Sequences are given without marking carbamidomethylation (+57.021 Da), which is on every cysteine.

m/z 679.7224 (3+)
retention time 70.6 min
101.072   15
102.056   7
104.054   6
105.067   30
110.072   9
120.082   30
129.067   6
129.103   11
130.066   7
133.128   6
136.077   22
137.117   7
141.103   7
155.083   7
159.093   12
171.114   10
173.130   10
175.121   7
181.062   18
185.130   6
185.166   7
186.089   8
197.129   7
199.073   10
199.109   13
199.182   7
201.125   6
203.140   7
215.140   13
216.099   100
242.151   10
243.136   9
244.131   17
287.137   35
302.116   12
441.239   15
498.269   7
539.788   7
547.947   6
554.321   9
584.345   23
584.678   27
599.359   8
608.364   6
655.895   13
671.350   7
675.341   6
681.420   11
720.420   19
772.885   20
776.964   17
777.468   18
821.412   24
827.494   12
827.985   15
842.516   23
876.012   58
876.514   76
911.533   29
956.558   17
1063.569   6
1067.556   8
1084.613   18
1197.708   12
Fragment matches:
- y(1) +R, 175.121
- y(7), 842.516
- y(8) +N, 956.558
- y(9) +Q, 1084.613
- y(10) +L, 1197.708
- y(10)++, 599.359
- y(11)++ +L, 655.895
- y(12)++ +E, 720.420
- y(13)++ +L, 776.964
- y(14)++ +T, 827.494
- y(15)++ +P, 876.012
- y(15)+++, 584.345
- y(16)++ +A, 911.533
- b(2) +SQ, 216.099
- b(3) +A, 287.137
- b(2)-NH3, 199.073
- int(PTLE), 441.239
- int(PTLEL), 554.321
- imm(Q), 101.072
- imm(E), 102.056
- y(15)+++ 13C, 584.678
- y(13)++ 13C, 777.468
- y(15)++ 13C, 876.514
Proposed peptide: SQAPTLELLQNPKEVLTR (0.99)
Chemical formula: C89H153N25O29
Calculated monoisotopic mass: 2036.1266 Da
Mass error: +9.2 ppm
Explained intensity: 56%
Backbone bonds with an ion: 11 of 17
From protein: E3 ubiquitin-protein ligase TRIM4 (TRIM4, Q9C037)
Protein's organism: Homo sapiens

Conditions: Source species: Homo sapiens. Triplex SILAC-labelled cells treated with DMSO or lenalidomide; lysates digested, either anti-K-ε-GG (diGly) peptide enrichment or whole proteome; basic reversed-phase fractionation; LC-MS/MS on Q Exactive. The sample: extract: whole proteome; method: triplex SILAC (light/medium/heavy), basic reversed-phase fractionation, Q Exactive; silac mix: light DMSO, medium lenalidomide 1 uM, heavy lenalidomide 10 uM; fraction: 15. Proteolytic enzyme: trypsin. These are HCD spectra.